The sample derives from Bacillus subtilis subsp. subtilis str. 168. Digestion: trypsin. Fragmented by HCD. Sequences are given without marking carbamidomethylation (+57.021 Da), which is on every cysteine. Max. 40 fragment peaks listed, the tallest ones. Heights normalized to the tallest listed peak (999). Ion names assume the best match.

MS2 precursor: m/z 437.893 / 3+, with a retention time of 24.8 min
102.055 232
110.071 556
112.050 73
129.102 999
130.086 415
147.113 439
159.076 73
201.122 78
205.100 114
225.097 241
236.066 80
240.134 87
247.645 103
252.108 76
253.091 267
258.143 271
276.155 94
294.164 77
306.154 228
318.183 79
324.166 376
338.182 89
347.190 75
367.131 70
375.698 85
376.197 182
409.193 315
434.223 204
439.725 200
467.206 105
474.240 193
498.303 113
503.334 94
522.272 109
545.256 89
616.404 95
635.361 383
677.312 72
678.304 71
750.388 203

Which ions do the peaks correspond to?
147.113: y1 +K, 276.155: y2 +E, 347.190: y3 +A, 434.223: y4 +S, 677.312: y6 +DQ, 253.091: b2 +DH, 409.193: b3 +R, 205.100: b3++, 522.272: b4 +I, 635.361: b5 +L, 318.183: b5++, 750.388: b6 +D, 375.698: b6++, 439.725: b7++ +Q, 129.102: y1-H2O, 130.086: y1-NH3, 258.143: y2-H2O, 545.256: y5-NH3, 474.240: b8-H2O++, 225.097: a2, 159.076: int SA, 294.164: int HR, 498.303: int RILD, 102.055: immonium E, 110.071: immonium H

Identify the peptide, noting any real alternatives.
DHRILDQSAEK, probability 0.99

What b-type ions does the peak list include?
b2, b3, b4, b5, b6 and b7.